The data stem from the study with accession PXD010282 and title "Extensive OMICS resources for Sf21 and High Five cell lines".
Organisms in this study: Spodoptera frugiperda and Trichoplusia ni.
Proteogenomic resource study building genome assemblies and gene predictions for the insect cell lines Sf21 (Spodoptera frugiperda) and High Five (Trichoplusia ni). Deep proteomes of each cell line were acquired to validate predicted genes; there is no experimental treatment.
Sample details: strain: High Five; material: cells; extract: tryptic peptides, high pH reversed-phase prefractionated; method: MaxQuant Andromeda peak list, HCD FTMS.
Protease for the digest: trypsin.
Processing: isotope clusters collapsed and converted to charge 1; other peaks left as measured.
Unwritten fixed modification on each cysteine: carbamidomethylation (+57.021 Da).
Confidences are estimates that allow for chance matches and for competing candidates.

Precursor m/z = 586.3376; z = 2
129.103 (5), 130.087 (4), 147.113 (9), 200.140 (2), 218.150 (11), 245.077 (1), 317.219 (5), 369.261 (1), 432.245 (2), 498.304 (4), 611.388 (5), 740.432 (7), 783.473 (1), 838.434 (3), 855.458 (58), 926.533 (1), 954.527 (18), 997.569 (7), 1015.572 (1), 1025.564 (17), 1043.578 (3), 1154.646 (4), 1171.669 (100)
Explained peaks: 147.113 y1 +K | 218.150 y2 +A | 317.219 y3 +V | 432.245 y4 +D | 1015.572 y9 | 369.261 b3 +RLV | 498.304 b4 +E | 611.388 b5 +L | 740.432 b6 +E | 855.458 b7 +D | 954.527 b8 +V | 1025.564 b9 +A | 129.103 y1-H2O | 130.087 y1-NH3 | 200.140 y2-H2O | 838.434 b7-NH3 | 926.533 a8 | 997.569 a9 | 1171.669 p | 245.077 int ED
Rank 1: RLVELEDVAK - possible; RLVEIEDVAK - possible
The I/L forms fit the peaks equally well.